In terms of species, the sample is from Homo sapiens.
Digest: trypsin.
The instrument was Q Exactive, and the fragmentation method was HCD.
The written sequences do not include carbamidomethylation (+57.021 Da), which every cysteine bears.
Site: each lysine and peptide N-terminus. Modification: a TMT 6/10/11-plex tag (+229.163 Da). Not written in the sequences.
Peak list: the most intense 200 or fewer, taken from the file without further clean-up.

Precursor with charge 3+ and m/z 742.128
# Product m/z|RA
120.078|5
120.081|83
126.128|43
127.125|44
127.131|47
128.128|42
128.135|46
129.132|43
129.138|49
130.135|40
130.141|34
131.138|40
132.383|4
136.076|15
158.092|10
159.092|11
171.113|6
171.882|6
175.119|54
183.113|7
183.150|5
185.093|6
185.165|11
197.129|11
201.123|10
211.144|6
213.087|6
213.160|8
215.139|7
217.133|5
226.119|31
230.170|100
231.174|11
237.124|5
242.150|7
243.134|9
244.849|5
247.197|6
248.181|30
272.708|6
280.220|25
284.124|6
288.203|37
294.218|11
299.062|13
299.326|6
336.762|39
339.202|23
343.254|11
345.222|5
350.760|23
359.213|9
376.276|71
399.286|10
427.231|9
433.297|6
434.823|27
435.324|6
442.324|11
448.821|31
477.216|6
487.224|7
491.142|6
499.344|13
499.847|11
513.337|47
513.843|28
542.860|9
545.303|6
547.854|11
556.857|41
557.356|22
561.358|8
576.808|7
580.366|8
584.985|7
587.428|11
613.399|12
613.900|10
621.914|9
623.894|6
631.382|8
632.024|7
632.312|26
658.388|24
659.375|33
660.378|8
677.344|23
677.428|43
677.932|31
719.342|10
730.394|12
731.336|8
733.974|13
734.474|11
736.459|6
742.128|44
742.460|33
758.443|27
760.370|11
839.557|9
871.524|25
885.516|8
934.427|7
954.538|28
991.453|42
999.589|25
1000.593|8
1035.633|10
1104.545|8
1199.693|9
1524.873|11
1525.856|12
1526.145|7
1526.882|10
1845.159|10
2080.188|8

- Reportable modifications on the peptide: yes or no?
  No.

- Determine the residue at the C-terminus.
  It is arginine (R).

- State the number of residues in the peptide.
  A total of 15 residues.

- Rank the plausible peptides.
  KLPVESIQIVLEELR 99%

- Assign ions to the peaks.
  230.170 tag ion, 175.119 y1, 129.138 reporter ion, 513.337 b5^2, 127.131 reporter ion, 128.135 reporter ion, 742.128 p^3, 127.125 reporter ion, 677.428 b8^2, 126.128 reporter ion, 129.132 reporter ion, 128.128 reporter ion, 556.857 b6^2, 131.138 reporter ion, 130.135 reporter ion, 288.203 y2, 130.141 reporter ion, 742.460 p^3 isotope, 659.375 y5, 677.932 b8^2 isotope, 448.821 b4^2, 513.843 b5^2 isotope, 758.443 y6, 999.589 y8, 871.524 y7, 350.760 b2^2, 557.356 b6^2 isotope, 733.974 b9^2, 613.399 b7^2, 231.174 tag ion isotope, 734.474 b9^2 isotope, 547.854 b6-H2O^2, 294.218 b1^2, 587.428 b1, 1524.873 y13, 399.286 b3^2, 158.092 y1-NH3, 613.900 b7^2 isotope, 1199.693 y10, 660.378 y5 isotope, 1000.593 y8 isotope, 736.459 p-NH3^3

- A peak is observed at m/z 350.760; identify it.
  Assignment for m/z 350.760: b2^2, i.e. the first 2 residues (KL), charge 2+.

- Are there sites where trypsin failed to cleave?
  The count is 1, after K1.